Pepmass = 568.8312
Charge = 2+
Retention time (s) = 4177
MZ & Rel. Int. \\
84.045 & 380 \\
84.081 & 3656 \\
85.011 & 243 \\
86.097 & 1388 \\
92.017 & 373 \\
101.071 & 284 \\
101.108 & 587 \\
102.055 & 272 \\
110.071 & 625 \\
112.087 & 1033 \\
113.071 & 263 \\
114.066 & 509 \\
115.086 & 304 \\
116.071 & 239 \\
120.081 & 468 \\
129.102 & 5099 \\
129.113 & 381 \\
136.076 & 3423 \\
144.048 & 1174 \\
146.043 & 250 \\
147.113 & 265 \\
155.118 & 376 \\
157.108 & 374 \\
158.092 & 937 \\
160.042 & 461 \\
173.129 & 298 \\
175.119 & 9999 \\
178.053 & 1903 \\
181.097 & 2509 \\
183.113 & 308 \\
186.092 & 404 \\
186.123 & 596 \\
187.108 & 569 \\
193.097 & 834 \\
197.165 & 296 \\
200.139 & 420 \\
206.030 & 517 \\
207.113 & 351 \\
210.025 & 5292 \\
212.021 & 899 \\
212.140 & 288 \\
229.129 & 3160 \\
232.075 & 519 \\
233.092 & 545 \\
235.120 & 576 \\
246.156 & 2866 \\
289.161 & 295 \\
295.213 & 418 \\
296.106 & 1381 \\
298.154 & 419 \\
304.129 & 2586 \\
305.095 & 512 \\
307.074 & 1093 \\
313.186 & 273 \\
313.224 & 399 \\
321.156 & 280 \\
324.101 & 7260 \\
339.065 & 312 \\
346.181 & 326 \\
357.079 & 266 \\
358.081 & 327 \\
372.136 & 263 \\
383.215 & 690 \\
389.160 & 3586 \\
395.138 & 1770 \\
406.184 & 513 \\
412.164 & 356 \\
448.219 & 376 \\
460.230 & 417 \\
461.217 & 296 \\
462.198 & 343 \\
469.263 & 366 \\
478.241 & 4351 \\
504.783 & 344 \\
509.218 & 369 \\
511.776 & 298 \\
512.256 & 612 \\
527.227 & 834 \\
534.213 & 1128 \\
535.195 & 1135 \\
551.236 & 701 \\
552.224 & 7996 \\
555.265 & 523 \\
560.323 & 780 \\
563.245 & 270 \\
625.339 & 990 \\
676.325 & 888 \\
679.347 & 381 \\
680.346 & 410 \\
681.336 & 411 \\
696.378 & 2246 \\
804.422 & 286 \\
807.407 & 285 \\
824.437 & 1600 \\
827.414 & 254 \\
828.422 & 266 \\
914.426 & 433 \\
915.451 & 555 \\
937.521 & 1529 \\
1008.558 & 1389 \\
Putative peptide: KALQALEHAR (firm)
Molecular formula: C49H85N17O14; Precursor error: +1.5 ppm; Cleavages seen: 9 of 9; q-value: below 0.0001; Source protein: Small ribosomal subunit protein eS19A (RpS19a, P39018); Precursor neutral mass: 1135.648 Da; Order taken from the database: none
Ion assignments: y1+ = 175.119, immonium K-NH3 = 84.081, y2-NH3+ = 229.129, y2+ = 246.156, y6+ = 696.378, y7+ = 824.437, y8+ = 937.521, y9+ = 1008.558, immonium L/I = 86.097, immonium R-NH3 = 112.087, y5+ = 625.339, y1-NH3+ = 158.092, y3+ = 383.215, immonium H = 110.071, y4+ = 512.256, a1+ = 101.108, b2+ = 200.139, b3-H2O+ = 295.213, b3+ = 313.224, immonium R = 129.113, y6-NH3+ = 679.347, immonium E-H2O = 84.045, y1-H2O+ = 157.108, y8++ = 469.263, y9++ = 504.783, b2-NH3+ = 183.113, y7-NH3+ = 807.407, immonium Q = 101.071, int(ALQ) = 313.186, immonium E = 102.055

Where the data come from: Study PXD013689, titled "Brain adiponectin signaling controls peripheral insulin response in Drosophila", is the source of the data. Material from Drosophila melanogaster was analysed. Digestion was done with trypsin. Spectrometer: Q Exactive.